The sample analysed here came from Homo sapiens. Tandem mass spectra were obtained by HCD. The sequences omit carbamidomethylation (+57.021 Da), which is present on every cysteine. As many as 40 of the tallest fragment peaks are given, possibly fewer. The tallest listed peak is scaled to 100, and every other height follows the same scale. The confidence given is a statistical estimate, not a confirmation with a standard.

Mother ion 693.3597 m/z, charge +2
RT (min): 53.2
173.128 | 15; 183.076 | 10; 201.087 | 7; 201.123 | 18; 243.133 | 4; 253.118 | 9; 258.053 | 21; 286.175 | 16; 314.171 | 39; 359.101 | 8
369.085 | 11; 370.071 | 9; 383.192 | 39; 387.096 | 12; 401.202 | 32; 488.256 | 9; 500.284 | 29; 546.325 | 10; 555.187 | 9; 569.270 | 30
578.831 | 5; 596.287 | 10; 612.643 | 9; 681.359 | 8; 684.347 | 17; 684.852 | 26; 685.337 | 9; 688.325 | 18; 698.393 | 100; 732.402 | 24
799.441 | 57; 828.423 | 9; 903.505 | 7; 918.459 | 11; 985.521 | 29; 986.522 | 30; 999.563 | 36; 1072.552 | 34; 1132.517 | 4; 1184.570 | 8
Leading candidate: [Acetyl]-SALSWTPIAQNR
Posterior probability: 99%
PTMs: acetylation on the N-terminus | Bond coverage: 6 of 11 | From protein: Proto-oncogene vav (VAV1, P15498) | Protein positions: 113-124 | Organism: Homo sapiens | Observed mass: 1384.705 Da | Order not fixed by the main ion series: S1-A2, P7-I8, A9-R12
Fragment matches:
ion	m/z
y4	488.26
y6	698.39
y7	799.44
y8	985.52
y9	1072.55
b2	201.09
b3	314.17
b4	401.20
b6	688.33
b2-H2O	183.08
b4-H2O	383.19
b5-H2O	569.27
a3	286.18
p-NH3(2+)	684.85
internal LS-CO	173.13
internal LS	201.12
y8 isotope	986.52